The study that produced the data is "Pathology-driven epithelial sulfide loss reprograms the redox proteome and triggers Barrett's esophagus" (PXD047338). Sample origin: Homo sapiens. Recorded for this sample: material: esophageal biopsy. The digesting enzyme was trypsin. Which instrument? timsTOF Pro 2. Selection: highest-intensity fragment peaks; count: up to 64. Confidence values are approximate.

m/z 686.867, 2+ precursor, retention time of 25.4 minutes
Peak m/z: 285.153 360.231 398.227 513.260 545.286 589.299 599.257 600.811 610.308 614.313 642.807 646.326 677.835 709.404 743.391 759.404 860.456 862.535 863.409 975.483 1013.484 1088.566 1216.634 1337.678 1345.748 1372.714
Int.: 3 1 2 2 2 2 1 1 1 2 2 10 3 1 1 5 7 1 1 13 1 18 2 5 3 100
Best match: K[+27.9949]QLDTLGNDKGR - likely, 80%; [+27.9949]-KQLDTLGNDKGR - unlikely, 10%
Too few site-determining ions to place the modification firmly.
Organism: Homo sapiens; Neutral mass: 1371.719 Da
Identified fragments, taking the likeliest candidate:
m/z 285.153: b2
m/z 360.231: y3
m/z 513.260: b4
m/z 589.299: y5
m/z 614.313: b5
m/z 646.326: y6
m/z 759.404: y7
m/z 860.456: y8
m/z 975.483: y9
m/z 1013.484: b9
m/z 1088.566: y10
m/z 1216.634: y11
m/z 1372.714: parent